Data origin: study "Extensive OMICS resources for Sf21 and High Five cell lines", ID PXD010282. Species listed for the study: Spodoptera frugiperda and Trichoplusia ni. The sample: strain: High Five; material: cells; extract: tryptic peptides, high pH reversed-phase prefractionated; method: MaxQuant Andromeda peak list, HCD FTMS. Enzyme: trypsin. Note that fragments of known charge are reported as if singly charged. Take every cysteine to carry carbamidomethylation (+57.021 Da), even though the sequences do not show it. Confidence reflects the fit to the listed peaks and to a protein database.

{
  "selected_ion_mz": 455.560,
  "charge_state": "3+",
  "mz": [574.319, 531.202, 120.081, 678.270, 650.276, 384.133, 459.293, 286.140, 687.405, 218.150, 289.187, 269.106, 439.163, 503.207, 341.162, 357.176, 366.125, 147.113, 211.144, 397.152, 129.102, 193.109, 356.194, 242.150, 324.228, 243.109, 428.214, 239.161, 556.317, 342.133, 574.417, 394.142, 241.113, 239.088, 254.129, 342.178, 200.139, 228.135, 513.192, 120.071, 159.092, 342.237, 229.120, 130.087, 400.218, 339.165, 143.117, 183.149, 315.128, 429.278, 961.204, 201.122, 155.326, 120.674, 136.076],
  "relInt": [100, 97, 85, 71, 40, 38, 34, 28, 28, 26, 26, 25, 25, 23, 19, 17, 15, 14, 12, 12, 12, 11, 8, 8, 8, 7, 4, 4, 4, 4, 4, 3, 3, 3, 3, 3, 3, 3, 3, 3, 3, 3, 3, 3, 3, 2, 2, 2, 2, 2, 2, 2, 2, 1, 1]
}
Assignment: HMDFFIDGLAAK
How sure: 0.99
Competing matches: none
Elemental formula: C63H93N15O17S; Bonds covered: 9 of 11; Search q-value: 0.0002; Protein: DnaJ homolog subfamily C member 9 (LOC113500670, A0A7E5W9L2); Position in protein: 229-240
Identified fragments: y6 574.319, b4 531.202, imm. F 120.081, b5 678.270, a5 650.276, b3 384.133, y5 459.293, int(IDG) 286.140, y7 687.405, y2 218.150, y3 289.187, b2 269.106, a4 503.207, int(DGLA) 357.176, b3-H2O 366.125, y1 147.113, y1-H2O 129.102, int(GLA) 242.150, int(MDF) 394.142, a2 241.113, y2-H2O 200.139, b4-H2O 513.192, int(ID) 229.120, y1-NH3 130.087, y2-NH3 201.122